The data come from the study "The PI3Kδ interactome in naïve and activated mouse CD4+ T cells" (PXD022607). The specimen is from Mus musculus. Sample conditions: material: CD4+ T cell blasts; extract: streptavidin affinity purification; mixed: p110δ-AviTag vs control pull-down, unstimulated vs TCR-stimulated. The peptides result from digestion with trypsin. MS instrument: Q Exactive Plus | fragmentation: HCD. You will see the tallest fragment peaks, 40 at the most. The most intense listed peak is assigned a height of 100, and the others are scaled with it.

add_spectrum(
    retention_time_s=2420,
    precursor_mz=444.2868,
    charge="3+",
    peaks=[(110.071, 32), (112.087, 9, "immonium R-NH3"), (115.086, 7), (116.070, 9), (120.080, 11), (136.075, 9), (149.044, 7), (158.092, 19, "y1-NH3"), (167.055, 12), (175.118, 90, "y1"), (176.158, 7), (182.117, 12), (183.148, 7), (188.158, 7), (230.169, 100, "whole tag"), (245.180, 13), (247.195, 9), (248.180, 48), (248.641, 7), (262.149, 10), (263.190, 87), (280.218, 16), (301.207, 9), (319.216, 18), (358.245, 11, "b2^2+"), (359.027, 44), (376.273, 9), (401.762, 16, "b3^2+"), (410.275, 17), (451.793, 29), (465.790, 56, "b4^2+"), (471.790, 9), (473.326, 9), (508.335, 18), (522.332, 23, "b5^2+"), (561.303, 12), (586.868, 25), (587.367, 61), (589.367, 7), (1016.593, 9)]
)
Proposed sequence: (tmt)-K(tmt)QSQLLR, 0.98
Elemental formula: C53[13C]8H109N15[15N]2O15 | Precursor error: -8.4 ppm | Share of listed intensity explained: 36% | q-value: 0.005 | Protein: Membrane-associated phosphatidylinositol transfer protein 1 (Pitpnm1, O35954) | Residues: 1202-1208 | Protein's organism: Mus musculus | Observed mass: 1329.839 Da | Order not shown by the fragments: K1-Q2